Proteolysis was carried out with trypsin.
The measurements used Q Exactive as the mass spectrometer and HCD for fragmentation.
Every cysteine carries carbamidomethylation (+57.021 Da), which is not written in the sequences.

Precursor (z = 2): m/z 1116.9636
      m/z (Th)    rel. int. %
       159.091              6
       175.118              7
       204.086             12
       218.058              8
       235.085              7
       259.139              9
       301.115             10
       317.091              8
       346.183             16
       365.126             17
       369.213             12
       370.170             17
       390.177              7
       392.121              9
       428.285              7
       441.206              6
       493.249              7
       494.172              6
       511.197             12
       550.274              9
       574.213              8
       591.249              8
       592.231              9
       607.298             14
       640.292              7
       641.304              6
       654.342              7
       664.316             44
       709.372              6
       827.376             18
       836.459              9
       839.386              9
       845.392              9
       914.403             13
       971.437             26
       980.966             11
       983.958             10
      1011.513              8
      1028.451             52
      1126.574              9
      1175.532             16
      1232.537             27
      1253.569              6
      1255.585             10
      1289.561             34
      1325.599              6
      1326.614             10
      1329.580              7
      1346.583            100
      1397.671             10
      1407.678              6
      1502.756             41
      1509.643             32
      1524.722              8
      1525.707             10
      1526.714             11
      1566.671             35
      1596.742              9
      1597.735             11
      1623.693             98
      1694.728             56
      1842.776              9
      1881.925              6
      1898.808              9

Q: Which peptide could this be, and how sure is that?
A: SSCGFAGGYGGGFGGSYGGGFGGGR 99%

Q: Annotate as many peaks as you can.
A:
175.12	y_1
218.06	int. CG
317.09	b_3-H2O
346.18	y_4
365.13	int. CGF
392.12	b_4
493.25	y_5
550.27	y_6
607.30	y_7
664.32	y_8
827.38	y_9
914.40	y_10
971.44	y_11
1028.45	y_12
1175.53	y_13
1232.54	y_14
1289.56	y_15
1346.58	y_16
1509.64	y_17
1566.67	y_18
1623.69	y_19
1694.73	y_20
1898.81	y_22

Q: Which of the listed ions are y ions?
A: y1, y4, y5, y6, y7, y8, y9, y10, y11, y12, y13, y14, y15, y16, y17, y18, y19, y20 and y22.

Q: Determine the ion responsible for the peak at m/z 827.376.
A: For m/z 827.376, the assignment is y_9: the last 9 residues (YGGGFGGGR), charge 1+.

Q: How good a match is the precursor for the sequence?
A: The m/z calculates to 1116.9612, so the error is +2.1 ppm.

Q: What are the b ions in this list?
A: b4.